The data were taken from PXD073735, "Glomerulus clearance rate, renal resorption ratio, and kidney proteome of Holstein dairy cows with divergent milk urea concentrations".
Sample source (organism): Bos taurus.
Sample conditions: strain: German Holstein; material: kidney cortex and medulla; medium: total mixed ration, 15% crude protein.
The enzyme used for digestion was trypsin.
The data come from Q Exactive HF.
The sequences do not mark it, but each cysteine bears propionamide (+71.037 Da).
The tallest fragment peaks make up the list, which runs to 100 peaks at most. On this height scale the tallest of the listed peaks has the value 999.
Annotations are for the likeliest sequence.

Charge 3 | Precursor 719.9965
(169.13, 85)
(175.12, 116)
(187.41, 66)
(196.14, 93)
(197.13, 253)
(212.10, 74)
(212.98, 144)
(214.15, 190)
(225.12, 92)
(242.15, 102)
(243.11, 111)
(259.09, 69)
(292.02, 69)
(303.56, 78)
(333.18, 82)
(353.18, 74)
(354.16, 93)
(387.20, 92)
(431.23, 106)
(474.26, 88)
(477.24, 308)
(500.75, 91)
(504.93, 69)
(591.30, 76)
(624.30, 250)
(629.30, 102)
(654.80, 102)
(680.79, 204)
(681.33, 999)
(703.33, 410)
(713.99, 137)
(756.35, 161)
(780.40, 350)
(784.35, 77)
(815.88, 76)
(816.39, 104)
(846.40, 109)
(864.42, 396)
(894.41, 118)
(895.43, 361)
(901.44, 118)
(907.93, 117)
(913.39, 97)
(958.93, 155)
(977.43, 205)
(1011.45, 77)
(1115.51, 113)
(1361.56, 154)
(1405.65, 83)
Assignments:
mz,ion
175.12,y1 +R
333.18,y3 +GT
477.24,y5 +GS
624.30,y6 +F
681.33,y7 +G
780.40,y8 +V
895.43,y9 +D
756.35,y14++
894.41,y16++ +EF
958.93,y17++ +E
242.15,b2 +QL
913.39,b16++
225.12,b2-NH3
353.18,b3-H2O
354.16,b3-NH3
629.30,b5-H2O
500.75,b8-H2O++
1115.51,b9-NH3
1361.56,b11-NH3
680.79,b11-H2O++
214.15,a2
713.99,parent-H2O+++
259.09,int. EE
Ranking:
  QLEEFKENNMDVGFGSGTR 0.99
PTMs: none
Elemental formula: C91H140N26O33S
Precursor mass error: -5.6 ppm
Intensity explained: 57%
Cleavages seen: 10 of 18
Protein: Aminopeptidase N (ANPEP, P79098)
Residues whose order the peaks leave open: Q1-L2, E4-F5, K6-M10, G15-S16, G17-T18